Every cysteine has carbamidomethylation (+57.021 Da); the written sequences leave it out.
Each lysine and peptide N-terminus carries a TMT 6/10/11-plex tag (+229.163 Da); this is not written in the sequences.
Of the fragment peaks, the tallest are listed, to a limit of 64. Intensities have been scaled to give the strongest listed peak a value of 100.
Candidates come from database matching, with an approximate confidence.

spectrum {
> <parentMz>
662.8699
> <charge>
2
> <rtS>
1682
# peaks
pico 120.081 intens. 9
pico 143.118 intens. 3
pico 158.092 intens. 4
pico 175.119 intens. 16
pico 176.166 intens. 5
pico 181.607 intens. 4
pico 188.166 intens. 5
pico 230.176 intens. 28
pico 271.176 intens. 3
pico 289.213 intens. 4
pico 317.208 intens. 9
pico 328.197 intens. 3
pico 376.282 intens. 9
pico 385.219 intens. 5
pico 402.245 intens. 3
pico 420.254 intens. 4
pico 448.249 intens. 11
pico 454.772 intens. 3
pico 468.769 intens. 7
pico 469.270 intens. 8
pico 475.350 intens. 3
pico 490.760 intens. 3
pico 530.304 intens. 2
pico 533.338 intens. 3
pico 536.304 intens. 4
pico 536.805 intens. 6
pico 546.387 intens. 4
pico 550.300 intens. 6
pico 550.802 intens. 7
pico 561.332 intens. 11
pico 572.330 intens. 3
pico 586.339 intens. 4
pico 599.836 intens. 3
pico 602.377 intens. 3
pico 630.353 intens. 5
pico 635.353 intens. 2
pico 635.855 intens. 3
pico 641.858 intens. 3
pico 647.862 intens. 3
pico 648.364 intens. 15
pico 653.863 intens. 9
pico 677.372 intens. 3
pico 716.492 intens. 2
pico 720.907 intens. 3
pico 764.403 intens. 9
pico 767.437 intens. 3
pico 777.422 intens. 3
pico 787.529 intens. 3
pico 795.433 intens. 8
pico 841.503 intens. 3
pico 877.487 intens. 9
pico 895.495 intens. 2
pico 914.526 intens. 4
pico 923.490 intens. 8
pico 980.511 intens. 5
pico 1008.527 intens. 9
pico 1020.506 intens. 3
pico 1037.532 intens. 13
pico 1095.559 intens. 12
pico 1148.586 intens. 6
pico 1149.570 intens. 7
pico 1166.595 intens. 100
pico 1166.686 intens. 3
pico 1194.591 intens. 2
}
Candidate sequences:
#1 SMLSFQGGIR	almost certain
Modifications: only the fixed ones
Chemical formula: C55[13C]4H98N15[15N]O16S
Mass error: +6.1 ppm
Share of listed intensity explained: 40%
Species: Escherichia coli
Observed mass: 1323.725 Da
Termini: one end was not made by the enzyme
Annotated peaks: 175.12: y1; 648.36: b4; 1037.53: b8; 448.25: b2; 561.33: b3; 1008.53: y9; 653.86: p-H2O^2; 877.49: y8; 317.21: b1; 764.40: y7; 120.08: imm(F); 795.43: b5; 923.49: b6; 630.35: b4-H2O; 980.51: b7; 385.22: y4-NH3; 158.09: y1-NH3; 420.25: a2; 328.20: y3-NH3; 767.44: a5; 777.42: b5-H2O; 402.25: y4; 271.18: y2-NH3; 677.37: y6; 1020.51: b8-NH3; 533.34: a3; 530.30: y5; 895.50: a6

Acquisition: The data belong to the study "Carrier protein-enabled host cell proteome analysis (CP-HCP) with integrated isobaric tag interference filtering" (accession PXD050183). The sample comes from Escherichia coli. Sample conditions: strain: DH5-alpha; material: cell lysate digest; medium: LB broth. Proteins were subjected to digestion with trypsin. How were the spectra acquired? On Orbitrap Fusion, using HCD.